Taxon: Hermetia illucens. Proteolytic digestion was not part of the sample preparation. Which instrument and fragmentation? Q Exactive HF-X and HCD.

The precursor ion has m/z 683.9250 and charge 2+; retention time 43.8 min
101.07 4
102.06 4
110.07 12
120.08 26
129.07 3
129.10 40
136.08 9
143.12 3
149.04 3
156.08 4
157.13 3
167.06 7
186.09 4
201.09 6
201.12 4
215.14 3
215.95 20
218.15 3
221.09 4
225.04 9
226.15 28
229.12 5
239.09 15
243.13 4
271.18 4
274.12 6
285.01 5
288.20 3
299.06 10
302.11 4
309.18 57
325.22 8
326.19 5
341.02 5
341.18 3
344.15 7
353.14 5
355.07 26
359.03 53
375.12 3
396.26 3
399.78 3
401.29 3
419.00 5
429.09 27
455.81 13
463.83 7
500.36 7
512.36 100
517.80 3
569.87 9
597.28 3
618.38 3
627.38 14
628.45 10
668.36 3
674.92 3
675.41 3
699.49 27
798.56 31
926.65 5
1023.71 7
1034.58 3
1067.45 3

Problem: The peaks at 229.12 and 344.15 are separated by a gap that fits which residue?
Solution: That is a gap of 115.03, so it matches aspartate (D) (residue mass 115.03).

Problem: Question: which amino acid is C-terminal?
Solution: L/I, that is, leucine or isoleucine.

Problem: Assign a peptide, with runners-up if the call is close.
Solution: LDDPKVAKVLRL (confidence 0.99)

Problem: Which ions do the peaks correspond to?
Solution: {"a2": 201.12, "b2": 229.12, "y2-NH3": 271.18, "y2": 288.20, "internal PKV": 325.22, "internal DPK": 341.18, "b3": 344.15, "internal PKVA": 396.26, "y7 2+": 399.78, "y3": 401.29, "y8 2+": 463.83, "y4": 500.36, "y9 2+": 512.36, "y10 2+": 569.87, "b11 2+": 618.38, "y11 2+": 627.38, "y5": 628.45, "b6": 668.36, "precursor-H2O 2+": 674.92, "precursor-NH3 2+": 675.41, "y6": 699.49, "y7": 798.56, "y8": 926.65, "y9": 1023.71}

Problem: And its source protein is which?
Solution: Uncharacterized protein (HERILL_LOCUS6160, A0A7R8UMF6), residues 19 to 30.

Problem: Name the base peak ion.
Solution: m/z 512.36: y9 2+, the last 9 residues (PKVAKVLRL), charge 2+.

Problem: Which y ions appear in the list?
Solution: y2, y3, y4, y5, y6, y7, y8, y9, y10 and y11.

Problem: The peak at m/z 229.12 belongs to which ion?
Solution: m/z 229.12 is labelled b2, which refers to the first 2 residues (LD), charge 1+.